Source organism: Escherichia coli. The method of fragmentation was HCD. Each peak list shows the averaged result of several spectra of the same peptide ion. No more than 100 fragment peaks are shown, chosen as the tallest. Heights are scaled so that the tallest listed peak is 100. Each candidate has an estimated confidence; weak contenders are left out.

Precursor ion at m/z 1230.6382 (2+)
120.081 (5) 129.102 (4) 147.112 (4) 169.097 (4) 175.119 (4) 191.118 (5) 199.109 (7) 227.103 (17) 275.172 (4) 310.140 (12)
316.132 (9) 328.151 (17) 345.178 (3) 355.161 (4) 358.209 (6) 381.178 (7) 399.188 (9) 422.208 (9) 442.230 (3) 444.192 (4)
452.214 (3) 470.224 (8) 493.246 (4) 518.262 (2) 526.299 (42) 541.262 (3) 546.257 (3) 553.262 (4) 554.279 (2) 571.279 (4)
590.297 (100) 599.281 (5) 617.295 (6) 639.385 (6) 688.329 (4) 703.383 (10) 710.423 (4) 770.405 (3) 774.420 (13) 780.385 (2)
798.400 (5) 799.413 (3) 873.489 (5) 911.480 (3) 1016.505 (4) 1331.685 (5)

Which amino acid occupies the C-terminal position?
Lysine, i.e. K.

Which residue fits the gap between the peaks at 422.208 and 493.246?
Gap of 71.038 observed, consistent with residue mass 71.037 for alanine (A).

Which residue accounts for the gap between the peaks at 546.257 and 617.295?
Here the gap is 71.038, a match for alanine (A) with its residue mass of 71.037.

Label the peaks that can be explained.
147.112 -> y1+; 275.172 -> y2+; 422.208 -> y3+; 493.246 -> y4+; 590.297 -> y5+; 703.383 -> y6+; 774.420 -> y7+; 873.489 -> y8+; 1331.685 -> y12+; 546.257 -> b5+; 617.295 -> b6+; 688.329 -> b7+; 1016.505 -> b11+; 129.102 -> y1-H2O+; 358.209 -> y3-CH4SO+; 526.299 -> y5-CH4SO+; 639.385 -> y6-CH4SO+; 710.423 -> y7-CH4SO+; 599.281 -> b6-H2O+; 191.118 -> a2+; 518.262 -> a5+; 169.097 -> int PA; 199.109 -> int PE-CO; 227.103 -> int PE; 310.140 -> int PET-H2O; 316.132 -> int PAM(+15.99); 328.151 -> int PET; 345.178 -> int TAAT; 399.188 -> int PETA; 444.192 -> int PAM(+15.99)Q; 470.224 -> int PETAA; 571.279 -> int PETAAT; 120.081 -> immonium F

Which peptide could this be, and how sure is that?
AFPETAATGGIIESELVAIPAM(+15.99)QK
Confidence: 0.99
Not ruled out: none found

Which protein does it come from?
D-serine dehydratase (dsdA, P00926), residues 66 to 89.